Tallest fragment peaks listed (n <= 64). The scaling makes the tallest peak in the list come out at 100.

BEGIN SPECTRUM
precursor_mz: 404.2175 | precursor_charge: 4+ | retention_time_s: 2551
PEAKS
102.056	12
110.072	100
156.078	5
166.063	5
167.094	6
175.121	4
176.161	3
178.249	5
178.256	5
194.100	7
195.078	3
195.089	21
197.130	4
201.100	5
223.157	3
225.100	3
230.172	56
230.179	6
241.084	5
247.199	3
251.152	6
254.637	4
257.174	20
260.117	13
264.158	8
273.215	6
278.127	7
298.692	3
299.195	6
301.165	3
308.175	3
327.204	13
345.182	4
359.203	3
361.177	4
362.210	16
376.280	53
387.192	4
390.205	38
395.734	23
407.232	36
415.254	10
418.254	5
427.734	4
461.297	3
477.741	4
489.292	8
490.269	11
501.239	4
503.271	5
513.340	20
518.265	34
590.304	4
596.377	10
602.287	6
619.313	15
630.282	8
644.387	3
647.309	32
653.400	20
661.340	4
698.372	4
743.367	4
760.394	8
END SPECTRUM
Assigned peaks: 376.280 is y1 +K[TMT6plex], 513.340 is y2 +H, 257.174 is y2++, 359.203 is y4++ +GM[Oxidation], 427.734 is y5++ +H, 390.205 is b1 +[TMT6plex]-C[Carbamidomethyl], 518.265 is b2 +Q, 647.309 is b3 +E, 760.394 is b4 +I, 477.741 is b6++ +HG, 596.377 is y3-CH4SO, 653.400 is y4-CH4SO, 327.204 is y4-CH4SO++, 395.734 is y5-CH4SO++, 501.239 is b2-NH3, 630.282 is b3-NH3, 743.367 is b4-NH3, 362.210 is a1, 490.269 is a2, 619.313 is a3, 167.094 is internal HG-CO, 195.089 is internal HG, 223.157 is internal IH-CO, 251.152 is internal IH, 308.175 is internal IHG, 102.056 is E immonium, 110.072 is H immonium, 230.172 is cleaved tag
Candidates, best first:
* [TMT6plex]-C[Carbamidomethyl]QEIHGM[Oxidation]HK[TMT6plex] [99%]
Theoretical neutral mass: 1612.8220 Da; Precursor mass error: +11.7 ppm; Bonds covered: 8 of 8; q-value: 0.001; Organism: Desulfitobacterium hafniense; Precursor neutral mass: 1612.841 Da; Order not fixed by the main ion series: none

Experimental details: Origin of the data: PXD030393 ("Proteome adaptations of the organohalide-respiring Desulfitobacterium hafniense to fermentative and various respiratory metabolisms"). Species of origin: Desulfitobacterium hafniense DCB-2. Proteins were proteolysed with trypsin. Tandem mass spectra were obtained on Orbitrap Fusion Lumos by means of HCD fragmentation.